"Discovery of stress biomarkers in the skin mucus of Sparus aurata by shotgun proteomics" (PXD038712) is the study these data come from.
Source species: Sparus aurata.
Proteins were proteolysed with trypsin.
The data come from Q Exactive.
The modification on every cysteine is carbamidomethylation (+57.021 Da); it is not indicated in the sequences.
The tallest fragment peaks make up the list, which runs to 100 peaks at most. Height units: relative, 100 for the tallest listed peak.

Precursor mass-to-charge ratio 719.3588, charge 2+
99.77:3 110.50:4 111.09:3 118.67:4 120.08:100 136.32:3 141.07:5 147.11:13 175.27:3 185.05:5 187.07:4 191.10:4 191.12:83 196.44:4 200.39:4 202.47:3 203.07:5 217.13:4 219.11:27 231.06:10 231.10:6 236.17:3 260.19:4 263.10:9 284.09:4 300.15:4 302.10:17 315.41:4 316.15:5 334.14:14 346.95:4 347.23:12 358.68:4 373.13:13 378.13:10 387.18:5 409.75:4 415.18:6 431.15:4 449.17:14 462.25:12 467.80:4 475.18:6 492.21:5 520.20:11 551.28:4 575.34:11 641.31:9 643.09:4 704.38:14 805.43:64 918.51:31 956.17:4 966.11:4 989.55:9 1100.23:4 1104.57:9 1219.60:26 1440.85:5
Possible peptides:
* AFDDAITELDSIK (almost certain)
Chemical formula: C63H100N14O24 | Calculated mass: 1436.7035 Da | Matched intensity: 81% | Bond coverage: 11 of 12 | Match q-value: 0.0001 | Organism: Sparus aurata
Ions assigned: [(120.08, "imm(F)"), (147.11, "y1"), (185.05, "internal-DS-H2O"), (187.07, "internal-DA"), (191.12, "a2"), (203.07, "internal-DS"), (219.11, "b2"), (231.06, "internal-DD"), (231.10, "internal-TE"), (260.19, "y2"), (263.10, "internal-FD"), (300.15, "internal-DAI"), (302.10, "internal-DDA"), (316.15, "internal-LDS"), (334.14, "b3"), (347.23, "y3"), (378.13, "internal-FDD"), (415.18, "internal-DDAI"), (431.15, "b4-H2O"), (449.17, "b4"), (462.25, "y4"), (492.21, "a5"), (520.20, "b5"), (575.34, "y5"), (704.38, "y6"), (805.43, "y7"), (918.51, "y8"), (989.55, "y9"), (1104.57, "y10"), (1219.60, "y11")]